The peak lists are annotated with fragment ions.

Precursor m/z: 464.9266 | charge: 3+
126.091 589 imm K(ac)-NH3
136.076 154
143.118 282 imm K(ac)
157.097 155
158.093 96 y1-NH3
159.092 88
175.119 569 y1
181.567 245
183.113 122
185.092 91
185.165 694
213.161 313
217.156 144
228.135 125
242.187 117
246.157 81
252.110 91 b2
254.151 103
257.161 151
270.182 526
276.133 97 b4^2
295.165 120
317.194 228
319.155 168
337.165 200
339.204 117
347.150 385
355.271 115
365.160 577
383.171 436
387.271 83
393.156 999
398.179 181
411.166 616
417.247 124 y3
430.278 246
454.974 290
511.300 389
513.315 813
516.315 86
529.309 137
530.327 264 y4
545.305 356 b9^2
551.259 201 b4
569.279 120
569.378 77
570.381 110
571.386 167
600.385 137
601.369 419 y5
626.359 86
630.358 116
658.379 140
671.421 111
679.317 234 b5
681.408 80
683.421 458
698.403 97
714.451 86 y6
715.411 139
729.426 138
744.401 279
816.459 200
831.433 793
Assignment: HNEK[+42.0106]QIALIER - secure, 99%
Modified residues: acetylation on K4
Chemical formula: C60H101N19O19
Explained intensity: 21%
Bond coverage: 8 of 10
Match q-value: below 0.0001
Taxon: Saccharomyces cerevisiae
Observed mass: 1391.758 Da
Residues whose order the peaks leave open: H1-N2, E3-K4

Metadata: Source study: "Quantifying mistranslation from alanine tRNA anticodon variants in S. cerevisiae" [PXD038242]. Species of origin: Saccharomyces cerevisiae. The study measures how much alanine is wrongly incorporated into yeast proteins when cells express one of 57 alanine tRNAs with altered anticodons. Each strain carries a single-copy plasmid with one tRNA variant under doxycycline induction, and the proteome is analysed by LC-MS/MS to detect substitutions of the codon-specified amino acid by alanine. Sample details: material: cells; medium: medium lacking leucine and uracil. Digest: trypsin. The spectra come from Orbitrap Eclipse, and fragmentation was by HCD.